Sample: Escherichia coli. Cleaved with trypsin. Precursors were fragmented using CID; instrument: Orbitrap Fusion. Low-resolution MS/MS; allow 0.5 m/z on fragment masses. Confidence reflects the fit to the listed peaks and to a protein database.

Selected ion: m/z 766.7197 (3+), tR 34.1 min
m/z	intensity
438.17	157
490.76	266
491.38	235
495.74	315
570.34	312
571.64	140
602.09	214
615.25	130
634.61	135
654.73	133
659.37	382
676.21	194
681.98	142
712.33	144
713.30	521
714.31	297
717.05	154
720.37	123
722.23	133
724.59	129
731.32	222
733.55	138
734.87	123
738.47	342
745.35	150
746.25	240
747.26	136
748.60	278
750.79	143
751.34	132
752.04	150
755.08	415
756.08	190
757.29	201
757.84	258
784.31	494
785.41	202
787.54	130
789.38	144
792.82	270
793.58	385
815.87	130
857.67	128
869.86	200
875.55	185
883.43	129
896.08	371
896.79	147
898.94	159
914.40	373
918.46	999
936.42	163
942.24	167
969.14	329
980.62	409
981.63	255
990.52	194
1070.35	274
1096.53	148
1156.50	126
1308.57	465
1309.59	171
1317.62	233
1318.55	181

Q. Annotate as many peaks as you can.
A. 918.46 (y8-H2O or b14-H2O++); 1308.57 (y11); 755.08 (b11++); 738.47 (b5); 495.74 (b7++); 570.34 (b3); 602.09 (b9++); 990.52 (b7); 676.21 (y6); 875.55 (b6); 1309.59 (y11 13C); 936.42 (y8); 1096.53 (y9); 712.33 (y12++); 789.38 (y7); 681.98 (b10++); 654.73 (y11++); 720.37 (b5-H2O)

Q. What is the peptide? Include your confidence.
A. (tmt)-QVLPAHDPDC(cam)FLC(cam)AGNVR (confident)